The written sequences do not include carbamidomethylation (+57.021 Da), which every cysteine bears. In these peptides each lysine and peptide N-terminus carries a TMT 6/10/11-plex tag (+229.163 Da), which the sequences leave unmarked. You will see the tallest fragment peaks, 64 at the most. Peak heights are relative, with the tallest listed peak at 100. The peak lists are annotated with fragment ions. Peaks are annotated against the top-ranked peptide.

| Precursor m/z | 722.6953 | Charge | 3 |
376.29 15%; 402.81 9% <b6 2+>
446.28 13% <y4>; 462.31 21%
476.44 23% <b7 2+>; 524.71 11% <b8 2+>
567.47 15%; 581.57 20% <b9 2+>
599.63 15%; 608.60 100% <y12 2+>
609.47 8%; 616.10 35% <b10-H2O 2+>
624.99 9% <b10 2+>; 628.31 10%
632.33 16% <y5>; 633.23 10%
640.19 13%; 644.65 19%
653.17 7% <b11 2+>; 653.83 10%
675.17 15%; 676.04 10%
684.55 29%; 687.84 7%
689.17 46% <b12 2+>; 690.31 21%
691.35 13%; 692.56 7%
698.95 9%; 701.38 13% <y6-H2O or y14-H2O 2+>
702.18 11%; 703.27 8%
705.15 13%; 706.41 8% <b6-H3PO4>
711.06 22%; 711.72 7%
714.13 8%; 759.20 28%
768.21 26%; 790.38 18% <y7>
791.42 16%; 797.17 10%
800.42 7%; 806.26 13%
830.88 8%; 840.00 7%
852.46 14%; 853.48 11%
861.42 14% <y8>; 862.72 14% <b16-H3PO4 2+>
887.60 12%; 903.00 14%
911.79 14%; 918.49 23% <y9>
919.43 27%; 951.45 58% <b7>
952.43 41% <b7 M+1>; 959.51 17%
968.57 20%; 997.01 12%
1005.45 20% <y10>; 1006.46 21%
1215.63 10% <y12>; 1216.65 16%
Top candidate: HAS(+79.97)AAGFPLSGAASWTLGR
ID confidence: 0.85
Also possible: something unlisted [0.15]
Mods: phosphorylation on S3; Chemical formula: C91[13C]4H146N26[15N]O29P; Error: +0.9 ppm; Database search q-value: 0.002; Protein's organism: Homo sapiens; Measured neutral mass: 2165.064 Da; Residues the ladder does not order: H1-G6, A13-S14, T16-R19

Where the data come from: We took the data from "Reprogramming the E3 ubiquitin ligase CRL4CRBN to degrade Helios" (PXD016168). Biological source: Homo sapiens. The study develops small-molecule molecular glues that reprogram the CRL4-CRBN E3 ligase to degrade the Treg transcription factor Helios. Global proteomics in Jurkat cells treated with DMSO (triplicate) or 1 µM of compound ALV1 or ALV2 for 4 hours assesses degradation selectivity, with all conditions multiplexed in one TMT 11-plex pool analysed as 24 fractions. Recorded for this sample: run type: fraction series; strain: Jurkat; material: cells; health: T-cell acute lymphoblastic leukemia cell line; time: 4 hours; tmt channels: vehicle (DMSO) x3, ALV1 1 µM, ALV2 1 µM; fraction: 2. Digestion of the proteins employed trypsin. Instrument: Orbitrap Fusion Lumos; fragmentation: CID. Fragment tolerance: 0.5 m/z.